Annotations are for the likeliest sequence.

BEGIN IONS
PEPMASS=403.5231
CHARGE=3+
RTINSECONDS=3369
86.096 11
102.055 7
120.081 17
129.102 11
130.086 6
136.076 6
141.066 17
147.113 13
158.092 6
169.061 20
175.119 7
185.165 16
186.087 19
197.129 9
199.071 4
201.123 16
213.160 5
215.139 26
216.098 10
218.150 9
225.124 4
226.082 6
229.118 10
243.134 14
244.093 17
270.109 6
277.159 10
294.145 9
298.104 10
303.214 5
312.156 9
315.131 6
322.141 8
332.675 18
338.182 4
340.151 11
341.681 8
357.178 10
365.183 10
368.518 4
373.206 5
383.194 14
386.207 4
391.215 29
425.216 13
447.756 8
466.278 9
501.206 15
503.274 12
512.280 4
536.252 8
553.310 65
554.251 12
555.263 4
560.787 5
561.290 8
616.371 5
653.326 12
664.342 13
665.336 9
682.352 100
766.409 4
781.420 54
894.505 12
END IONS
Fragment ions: 102.055 (Imm-E), 120.081 (Imm-F), 129.102 (y1-H2O+), 130.086 (y1-NH3+), 147.113 (y1+), 201.123 (y2-NH3+), 218.150 (y2+), 365.183 (y9+++), 501.206 (b4+), 561.290 (y5+)
Rank 1: DRDNFDEVAK
P(correct): 0.90
Other candidates: none close
Chemical formula: C50H77N15O20; Precursor error: +0.4 ppm; Cleavages seen: 5 of 9; Observed mass: 1207.547 Da

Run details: Protein cleavage by trypsin. Fragmentation was carried out by HCD.